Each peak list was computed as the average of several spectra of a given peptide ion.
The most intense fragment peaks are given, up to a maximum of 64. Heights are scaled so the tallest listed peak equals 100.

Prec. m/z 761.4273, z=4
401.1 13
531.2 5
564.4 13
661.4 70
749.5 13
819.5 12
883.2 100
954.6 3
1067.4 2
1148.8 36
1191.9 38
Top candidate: (+304.21)-LNQIDLEWVHVISEGWASPLK(+304.21) (90%)
Modifications: an iTRAQ 8-plex tag on the N-terminus and an iTRAQ 8-plex tag on K21
Elemental formula: C127[13C]14H220N34[15N]2O38
Protein match: ATP sulfurylase 2 (APS2, Q43870)
Residues: 97-117
Protein's organism: Arabidopsis thaliana
Matched peaks: 883.2 (b12^2), 661.4 (y3), 1191.9 (b18^2 or y8), 564.4 (y2), 819.5 (y5)

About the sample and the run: The sample was prepared from Arabidopsis thaliana. Fragmentation was done with CID. Fragment m/z values are accurate only to about 0.5.